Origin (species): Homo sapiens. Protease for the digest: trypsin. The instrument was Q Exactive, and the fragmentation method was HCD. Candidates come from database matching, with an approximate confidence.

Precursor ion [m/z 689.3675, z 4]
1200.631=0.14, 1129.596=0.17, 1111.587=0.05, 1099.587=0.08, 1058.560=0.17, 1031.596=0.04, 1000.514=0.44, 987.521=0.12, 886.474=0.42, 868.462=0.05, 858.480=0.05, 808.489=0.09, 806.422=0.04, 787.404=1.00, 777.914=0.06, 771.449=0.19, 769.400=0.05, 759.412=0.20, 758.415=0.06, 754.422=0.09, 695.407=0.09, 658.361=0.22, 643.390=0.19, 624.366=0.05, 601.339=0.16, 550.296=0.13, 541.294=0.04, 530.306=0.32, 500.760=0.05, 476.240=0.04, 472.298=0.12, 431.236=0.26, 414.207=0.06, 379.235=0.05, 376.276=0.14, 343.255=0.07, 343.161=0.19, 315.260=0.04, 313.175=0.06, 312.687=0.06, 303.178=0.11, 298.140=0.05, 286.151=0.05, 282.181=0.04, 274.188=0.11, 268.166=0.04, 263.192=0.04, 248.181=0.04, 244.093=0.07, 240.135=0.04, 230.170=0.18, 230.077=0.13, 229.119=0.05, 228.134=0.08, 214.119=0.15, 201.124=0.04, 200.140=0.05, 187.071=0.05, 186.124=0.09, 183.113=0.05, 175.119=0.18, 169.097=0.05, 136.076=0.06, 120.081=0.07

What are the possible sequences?
1) [TMT6plex]-LEEGEVNVLDNLAAATDQLVQQR: secure

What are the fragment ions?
{"y1": 175.119, "internal VN-CO": 186.124, "internal EG": 187.071, "internal NL-CO": 200.140, "internal EV-CO": 201.124, "internal VN": 214.119, "internal NL": 228.134, "internal EV": 229.119, "internal DN": 230.077, "tag ion": 230.170, "internal DQ": 244.093, "y2-NH3": 286.151, "y2": 303.178, "a1": 315.260, "internal EVN": 343.161, "b1": 343.255, "y3-NH3": 414.207, "y3": 431.236, "b2": 472.298, "y4": 530.306, "b3": 601.339, "y5": 643.390, "b4": 658.361, "y6-NH3": 754.422, "a5": 759.412, "b5-H2O": 769.400, "y6": 771.449, "b5": 787.404, "a6": 858.480, "b6-H2O": 868.462, "b6": 886.474, "y8": 987.521, "b7": 1000.514, "y9": 1058.560, "b8": 1099.587, "y10-H2O": 1111.587, "y10": 1129.596, "y11": 1200.631}